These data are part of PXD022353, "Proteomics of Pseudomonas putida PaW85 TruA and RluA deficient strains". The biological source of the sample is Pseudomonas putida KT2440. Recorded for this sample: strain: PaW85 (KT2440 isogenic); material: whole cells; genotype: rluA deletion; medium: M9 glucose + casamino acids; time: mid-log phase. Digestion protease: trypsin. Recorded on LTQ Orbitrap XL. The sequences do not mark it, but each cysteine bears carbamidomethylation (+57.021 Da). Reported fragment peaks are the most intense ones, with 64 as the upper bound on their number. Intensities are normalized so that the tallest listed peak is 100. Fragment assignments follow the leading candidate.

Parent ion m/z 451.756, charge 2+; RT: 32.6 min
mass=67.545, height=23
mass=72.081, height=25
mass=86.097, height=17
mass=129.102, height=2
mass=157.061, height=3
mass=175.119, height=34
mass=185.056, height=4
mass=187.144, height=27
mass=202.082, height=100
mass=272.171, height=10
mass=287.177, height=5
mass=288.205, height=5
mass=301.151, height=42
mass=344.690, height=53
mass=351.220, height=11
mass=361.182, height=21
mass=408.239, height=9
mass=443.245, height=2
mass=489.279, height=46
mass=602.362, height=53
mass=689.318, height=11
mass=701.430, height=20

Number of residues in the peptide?
Number of residues: 8.

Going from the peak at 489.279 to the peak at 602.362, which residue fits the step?
Taking the difference yields 113.083, in agreement with leucine or isoleucine (L/I), residue mass 113.084.

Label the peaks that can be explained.
175.119 y1 +R, 361.182 y3 +AD, 489.279 y4 +K, 602.362 y5 +L, 701.430 y6 +V, 351.220 y6^2, 408.239 y7^2 +N, 202.082 b2 +SN, 301.151 b3 +V, 185.056 b2-NH3, 443.245 parent-NH3^2, 72.081 immonium V, 86.097 immonium L/I

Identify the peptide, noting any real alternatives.
SNVLKADR, probability 99%